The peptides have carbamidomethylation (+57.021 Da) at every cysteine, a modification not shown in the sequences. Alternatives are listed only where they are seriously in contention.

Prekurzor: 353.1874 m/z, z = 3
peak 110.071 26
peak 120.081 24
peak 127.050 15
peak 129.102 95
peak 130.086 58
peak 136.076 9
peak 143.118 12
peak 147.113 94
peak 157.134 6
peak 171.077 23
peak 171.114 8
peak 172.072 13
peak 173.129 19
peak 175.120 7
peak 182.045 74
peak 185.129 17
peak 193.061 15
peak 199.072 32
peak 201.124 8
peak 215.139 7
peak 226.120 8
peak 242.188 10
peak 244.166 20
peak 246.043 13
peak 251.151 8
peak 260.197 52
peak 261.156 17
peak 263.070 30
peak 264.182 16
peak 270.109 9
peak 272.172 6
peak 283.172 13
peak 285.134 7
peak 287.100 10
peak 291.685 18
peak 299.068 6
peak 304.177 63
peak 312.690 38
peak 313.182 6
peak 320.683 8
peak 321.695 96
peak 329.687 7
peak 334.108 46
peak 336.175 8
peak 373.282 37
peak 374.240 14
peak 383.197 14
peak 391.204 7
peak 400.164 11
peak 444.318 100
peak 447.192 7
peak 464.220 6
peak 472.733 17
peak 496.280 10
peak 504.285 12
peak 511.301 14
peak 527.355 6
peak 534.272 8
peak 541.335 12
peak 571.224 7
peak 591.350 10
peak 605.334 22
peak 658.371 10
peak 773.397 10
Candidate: LGNDFHINK (prob. 0.99)
Mods: none | Monoisotopic mass: 1056.5352 Da | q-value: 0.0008 | Protein: Small ribosomal subunit protein eS17 (rps17, Q6P6F0)
Fragment assignments: Imm-H (110.071), Imm-F (120.081), y1-H2O (129.102), y1-NH3 (130.086), a2 (143.118), y1 (147.113), b2 (171.114), y2 (261.156), int GND (287.100), y5++ (329.687), y3 (374.240), int DFH (400.164), y8-NH3++ (464.220), y8++ (472.733), y4 (511.301), y5 (658.371), y6 (773.397)

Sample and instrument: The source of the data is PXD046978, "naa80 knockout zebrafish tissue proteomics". Sample: Danio rerio. The sample: material: gut; genotype: wild type. Digestion: trypsin. Recorded with HCD fragmentation (instrument: Orbitrap Exploris 480).